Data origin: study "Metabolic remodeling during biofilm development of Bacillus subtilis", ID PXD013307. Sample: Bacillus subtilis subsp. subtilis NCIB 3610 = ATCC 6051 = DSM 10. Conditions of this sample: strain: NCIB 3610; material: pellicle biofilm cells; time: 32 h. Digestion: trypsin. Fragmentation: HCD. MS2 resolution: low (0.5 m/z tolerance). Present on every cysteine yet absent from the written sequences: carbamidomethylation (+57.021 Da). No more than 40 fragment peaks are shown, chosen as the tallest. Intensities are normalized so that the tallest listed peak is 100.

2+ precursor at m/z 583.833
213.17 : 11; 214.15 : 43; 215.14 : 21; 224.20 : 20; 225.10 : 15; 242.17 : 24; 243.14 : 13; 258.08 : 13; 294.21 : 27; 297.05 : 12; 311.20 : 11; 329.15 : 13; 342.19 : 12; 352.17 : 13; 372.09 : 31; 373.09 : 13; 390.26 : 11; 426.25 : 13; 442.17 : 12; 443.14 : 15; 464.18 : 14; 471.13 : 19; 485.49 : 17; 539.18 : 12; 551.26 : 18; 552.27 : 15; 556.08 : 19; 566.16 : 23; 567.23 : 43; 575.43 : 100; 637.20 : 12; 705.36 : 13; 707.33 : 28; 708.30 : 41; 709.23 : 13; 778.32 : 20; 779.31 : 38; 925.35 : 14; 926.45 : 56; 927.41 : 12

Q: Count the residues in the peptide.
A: Number of residues: 11.

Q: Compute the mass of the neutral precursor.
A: 1165.651 Da, obtained as 2 × (m/z − 1.00728).

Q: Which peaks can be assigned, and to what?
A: 294.21: y2, 464.18: y4, 551.26: y5, 707.33: y7, 778.32: y8, 925.35: y9, 242.17: b2, 224.20: b2-18, 372.09: b3-17, 442.17: b4-18, 443.14: b4-17, 214.15: a2

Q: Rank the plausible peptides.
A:
- QLFAGVSGLFK - 99%

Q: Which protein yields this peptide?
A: Polyketide synthase PksJ (pksJ, P40806), residues 2768 to 2778.

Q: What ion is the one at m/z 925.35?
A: m/z 925.35, ion y9, the last 9 residues (FAGVSGLFK), charge 1+.